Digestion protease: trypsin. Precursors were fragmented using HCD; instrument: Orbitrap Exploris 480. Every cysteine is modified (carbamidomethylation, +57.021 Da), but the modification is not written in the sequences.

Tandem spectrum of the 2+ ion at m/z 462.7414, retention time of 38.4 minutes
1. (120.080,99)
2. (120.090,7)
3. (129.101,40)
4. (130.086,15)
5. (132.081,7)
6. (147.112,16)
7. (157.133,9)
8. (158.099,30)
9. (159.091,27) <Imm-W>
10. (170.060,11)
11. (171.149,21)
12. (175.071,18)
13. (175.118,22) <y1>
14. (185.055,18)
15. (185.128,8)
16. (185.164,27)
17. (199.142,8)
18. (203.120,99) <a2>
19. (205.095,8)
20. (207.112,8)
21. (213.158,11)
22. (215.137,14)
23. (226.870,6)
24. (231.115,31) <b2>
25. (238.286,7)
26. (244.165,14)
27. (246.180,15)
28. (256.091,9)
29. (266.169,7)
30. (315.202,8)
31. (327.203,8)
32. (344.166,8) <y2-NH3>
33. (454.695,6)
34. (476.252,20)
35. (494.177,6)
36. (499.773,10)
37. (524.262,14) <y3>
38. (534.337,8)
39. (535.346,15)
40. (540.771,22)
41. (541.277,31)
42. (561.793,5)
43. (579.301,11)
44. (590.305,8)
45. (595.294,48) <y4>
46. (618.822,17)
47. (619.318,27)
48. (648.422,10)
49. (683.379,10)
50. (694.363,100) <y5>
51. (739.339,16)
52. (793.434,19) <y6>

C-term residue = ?
Arginine (R).

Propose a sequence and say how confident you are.
1) MVVAYWR	98%

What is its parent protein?
Probable holocytochrome-c-type synthase (cchl-1, P53703), residues 250 to 256.

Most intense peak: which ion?
Assignment for m/z 694.363: y5, i.e. the last 5 residues (VAYWR), charge 1+.